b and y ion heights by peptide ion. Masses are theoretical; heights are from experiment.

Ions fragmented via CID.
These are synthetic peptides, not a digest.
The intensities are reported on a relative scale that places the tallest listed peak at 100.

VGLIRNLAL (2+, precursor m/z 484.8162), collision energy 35
157.097, 2 <b2>
203.139, 19 <y2>
270.181, 8 <b3>
270.187, 8 <b5^2>
316.223, 1 <y3>
327.208, 2 <b6^2>
350.229, 1 <y6^2>
383.265, 6 <b4>
383.750, 15 <b7^2>
406.771, 15 <y7^2>
419.269, 100 <b8^2>
430.266, 2 <y4>
435.282, 1 <y8^2>
539.366, 10 <b5>
586.367, 20 <y5>
653.409, 4 <b6>
699.451, 17 <y6>
766.493, 41 <b7>
812.535, 5 <y7>
837.531, 39 <b8>
869.557, 7 <y8>

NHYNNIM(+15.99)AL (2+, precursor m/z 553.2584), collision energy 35
203.139, 20 <y2>
252.109, 1 <b2>
265.111, 1 <b4^2>
350.174, 22 <y3>
378.675, 2 <b6^2>
415.172, 1 <b3>
452.193, 31 <b7^2>
463.258, 5 <y4>
487.711, 100 <b8^2>
496.237, 2 <y8^2>
529.215, 3 <b4>
577.301, 2 <y5>
643.258, 7 <b5>
691.344, 1 <y6>
756.342, 31 <b6>
854.408, 1 <y7>
903.378, 56 <b7>
974.415, 10 <b8>

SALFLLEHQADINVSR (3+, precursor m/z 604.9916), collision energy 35
175.119, 1 <y1>
181.113, 1 <y3^2>
238.135, 1 <y4^2>
262.151, 7 <y2>
272.160, 12 <b3>
294.677, 4 <y5^2>
352.190, 2 <y6^2>
361.219, 8 <y3>
387.709, 1 <y7^2>
419.229, 10 <b4>
456.253, 2 <b8^2>
475.262, 31 <y4>
520.268, 35 <y9^2>
520.282, 35 <b9^2>
532.313, 17 <b5>
555.801, 57 <b10^2>
584.789, 35 <y10^2>
588.346, 29 <y5>
613.314, 19 <b11^2>
641.331, 55 <y11^2>
645.397, 19 <b6>
669.856, 25 <b12^2>
697.873, 74 <y12^2>
703.373, 49 <y6>
726.878, 11 <b13^2>
771.407, 100 <y13^2>
774.410, 17 <y7>
774.440, 17 <b7>
776.412, 19 <b14^2>
819.928, 9 <b15^2>
827.949, 76 <y14^2>
863.468, 2 <y15^2>
902.469, 2 <y8>
911.499, 6 <b8>
1039.528, 3 <y9>
1039.557, 3 <b9>
1110.594, 3 <b10>
1225.621, 8 <b11>
1281.655, 1 <y11>
1338.705, 1 <b12>
1452.748, 1 <b13>

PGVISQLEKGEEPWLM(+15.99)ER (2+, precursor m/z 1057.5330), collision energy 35
304.162, 1 <y2>
367.234, 7 <b4>
451.197, 10 <y3>
454.266, 3 <b5>
505.287, 1 <b10^2>
564.281, 11 <y4>
582.325, 11 <b6>
634.330, 1 <b12^2>
695.409, 14 <b7>
710.332, 2 <y11^2>
750.360, 1 <y5>
766.874, 3 <y12^2>
824.451, 34 <b8>
830.904, 3 <y13^2>
832.438, 2 <b15^2>
847.413, 88 <y6>
874.420, 17 <y14^2>
905.956, 1 <b16^2>
930.962, 12 <y15^2>
952.546, 61 <b9>
970.477, 3 <b17^2>
976.456, 41 <y7>
980.496, 6 <y16^2>
1009.007, 6 <y17^2>
1009.568, 12 <b10>
1105.498, 13 <y8>
1138.610, 32 <b11>
1162.520, 100 <y9>
1267.653, 97 <b12>
1290.615, 48 <y10>
1364.706, 3 <b13>
1419.657, 33 <y11>
1532.741, 20 <y12>
1550.785, 9 <b14>
1660.800, 5 <y13>
1663.869, 15 <b15>
1747.832, 14 <y14>
1810.904, 2 <b16>
1860.916, 1 <y15>
1939.947, 10 <b17>

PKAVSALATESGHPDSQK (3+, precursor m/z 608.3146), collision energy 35
226.155, 11 <b2>
239.119, 1 <y4^2>
242.150, 1 <b5^2>
275.171, 1 <y2>
297.192, 6 <b3>
334.211, 1 <b7^2>
356.175, 3 <y6^2>
362.203, 7 <y3>
384.685, 2 <y7^2>
396.261, 5 <b4>
420.253, 2 <b9^2>
428.201, 5 <y8^2>
477.230, 2 <y4>
483.293, 2 <b5>
492.723, 2 <y9^2>
528.290, 5 <b11^2>
543.247, 7 <y10^2>
554.330, 7 <b6>
574.283, 22 <y5>
578.765, 4 <y11^2>
625.330, 7 <b13^2>
635.307, 2 <y12^2>
667.414, 3 <b7>
670.826, 4 <y13^2>
711.342, 3 <y6>
714.342, 24 <y14^2>
731.370, 14 <b15^2>
738.451, 3 <b8>
763.876, 22 <y15^2>
768.363, 5 <y7>
774.886, 2 <b16^2>
799.394, 100 <y16^2>
838.916, 6 <b17^2>
839.499, 7 <b9>
855.396, 11 <y8>
863.442, 10 <y17^2>
968.541, 2 <b10>
984.438, 3 <y9>
1055.573, 1 <b11>
1085.486, 4 <y10>
1112.595, 1 <b12>
1156.523, 3 <y11>
1269.607, 1 <y12>
1346.706, 1 <b14>
1427.676, 1 <y14>

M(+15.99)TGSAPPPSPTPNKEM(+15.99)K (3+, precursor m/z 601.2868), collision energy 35
212.099, 1 <y3^2>
249.090, 9 <b2>
276.147, 1 <y4^2>
294.148, 3 <y2>
306.112, 1 <b3>
333.168, 1 <y5^2>
381.694, 3 <y6^2>
393.144, 3 <b4>
423.191, 1 <y3>
432.218, 1 <y7^2>
464.181, 6 <b5>
480.745, 6 <y8^2>
551.286, 1 <y4>
561.234, 1 <b6>
572.787, 1 <y10^2>
621.313, 4 <y11^2>
658.286, 1 <b7>
665.329, 1 <y5>
669.840, 100 <y12^2>
690.335, 1 <b14^2>
705.358, 22 <y13^2>
748.874, 20 <y14^2>
754.856, 2 <b15^2>
755.339, 2 <b8>
762.381, 2 <y6>
777.385, 47 <y15^2>
827.909, 5 <y16^2>
828.374, 5 <b16^2>
842.371, 1 <b9>
863.429, 1 <y7>
939.424, 1 <b10>
960.482, 2 <y8>
1040.472, 1 <b11>
1047.514, 1 <y9>
1137.525, 1 <b12>
1144.567, 1 <y10>
1241.620, 1 <y11>
1338.672, 1 <y12>

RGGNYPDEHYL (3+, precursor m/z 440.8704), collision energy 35
132.102, 1 <y1>
136.079, 12 <b3^2>
193.101, 1 <b4^2>
214.130, 1 <b2>
271.151, 1 <b3>
274.632, 6 <b5^2>
281.137, 1 <y4^2>
295.165, 1 <y2>
323.159, 4 <b6^2>
380.672, 2 <b7^2>
385.194, 41 <b4>
387.177, 100 <y6^2>
432.224, 8 <y3>
468.709, 5 <y7^2>
513.723, 2 <b9^2>
525.730, 1 <y8^2>
548.258, 72 <b5>
554.241, 1 <y9^2>
561.267, 7 <y4>
582.751, 1 <y10^2>
595.255, 9 <b10^2>
645.310, 1 <b6>
676.294, 22 <y5>
760.337, 1 <b7>
773.346, 40 <y6>
889.380, 1 <b8>
936.410, 1 <y7>
1026.439, 1 <b9>

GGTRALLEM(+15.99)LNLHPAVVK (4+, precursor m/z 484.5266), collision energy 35
147.113, 1 <y1>
173.128, 1 <y3^2>
216.098, 1 <b3>
217.471, 1 <y6^3>
222.122, 1 <b5^2>
246.181, 1 <y2>
257.173, 2 <y5^2>
278.664, 7 <b6^2>
293.180, 1 <y8^3>
325.703, 3 <y6^2>
335.206, 17 <b7^2>
345.250, 1 <y3>
372.199, 7 <b4>
379.886, 9 <y10^3>
382.245, 6 <y7^2>
399.727, 11 <b8^2>
422.901, 29 <y11^3>
439.266, 22 <y8^2>
443.236, 3 <b5>
460.595, 39 <y12^3>
473.245, 14 <b9^2>
474.922, 4 <b13^3>
495.808, 30 <y9^2>
498.290, 3 <y13^3>
507.273, 2 <b14^3>
513.340, 6 <y5>
521.969, 2 <y14^3>
529.787, 4 <b10^2>
530.952, 1 <b15^3>
556.320, 19 <b6>
569.326, 73 <y10^2>
574.003, 5 <y15^3>
607.685, 23 <y16^3>
633.847, 100 <y11^2>
643.350, 2 <b12^2>
650.398, 3 <y6>
669.404, 15 <b7>
690.389, 42 <y12^2>
746.931, 1 <y13^2>
760.406, 1 <b14^2>
763.482, 1 <y7>
782.450, 1 <y14^2>
795.925, 1 <b15^2>
798.447, 3 <b8>
845.459, 1 <b16^2>
860.501, 1 <y15^2>
877.525, 1 <y8>
911.024, 1 <y16^2>
945.482, 1 <b9>
990.609, 1 <y9>